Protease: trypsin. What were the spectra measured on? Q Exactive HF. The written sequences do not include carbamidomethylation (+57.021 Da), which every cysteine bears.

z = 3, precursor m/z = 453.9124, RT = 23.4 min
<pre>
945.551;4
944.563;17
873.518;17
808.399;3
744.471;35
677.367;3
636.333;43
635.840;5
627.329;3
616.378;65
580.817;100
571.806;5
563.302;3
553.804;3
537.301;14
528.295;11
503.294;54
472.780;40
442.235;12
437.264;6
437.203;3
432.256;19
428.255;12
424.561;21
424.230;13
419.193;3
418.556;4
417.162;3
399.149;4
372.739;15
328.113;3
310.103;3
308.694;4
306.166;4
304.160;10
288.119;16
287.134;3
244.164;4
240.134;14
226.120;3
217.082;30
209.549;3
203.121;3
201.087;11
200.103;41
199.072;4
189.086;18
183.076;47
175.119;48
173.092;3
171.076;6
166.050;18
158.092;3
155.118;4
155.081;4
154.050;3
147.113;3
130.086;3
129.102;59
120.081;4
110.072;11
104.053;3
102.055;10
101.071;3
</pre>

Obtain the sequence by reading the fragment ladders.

Taking the precursor at m/z 453.9124 with its charge of 3+, we get a neutral mass of 1358.715 Da.

y series from the C-terminal end, starting value H2O + H+ (19.018):
y1 175.119: +156.101 = R
y2 304.160: +129.041 = E
y3 432.256: +128.096 = K
y4 503.294: +71.038 = A
y5 616.378: +113.084 = L/I
y6 744.471: +128.093 = K
y7 873.518: +129.047 = E
End of the y ladder to MH+: 486.20 = a gap, left open

b ions in order from the N-terminus, measured from a proton (1.007):
b2 200.103: +199.096 = perhaps A + Q (order unknown)
b3 287.134: +87.031 = S

Joining the ladders at b 287.134 and y 873.518: 200.08 = perhaps A + E (order unknown)

Sequence with mass gaps: (199.096 Da)S(200.08 Da)EKLAKER. I and L are not distinguished.

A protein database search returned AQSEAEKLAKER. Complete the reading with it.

199.096: AQ, 199.096 by calculation
200.08: EA, 200.080 by calculation
Calculated mass 1358.715 Da; observed 1358.715 Da.

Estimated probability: 0.99
Fragment annotation: 101.071 imm. Q; 102.055 imm. E; 158.092 y1-17; 173.092 int. EA-28; 175.119 y1; 183.076 b2-17; 189.086 int. SE-28; 199.072 int. SE-18; 200.103 b2; 201.087 int. EA; 217.082 int. SE; 287.134 b3; 288.119 int. SEA; 304.160 y2; 308.694 y5^2+; 372.739 y6^2+; 399.149 b4-17; 417.162 int. SEAE; 428.255 y7-18^2+; 432.256 y3; 437.264 y7^2+; 472.780 y8^2+; 503.294 y4; 528.295 y9-18^2+; 537.301 y9^2+; 571.806 y10-18^2+; 580.817 y10^2+; 616.378 y5; 635.840 y11-18^2+; 636.333 y11-17^2+; 744.471 y6; 873.518 y7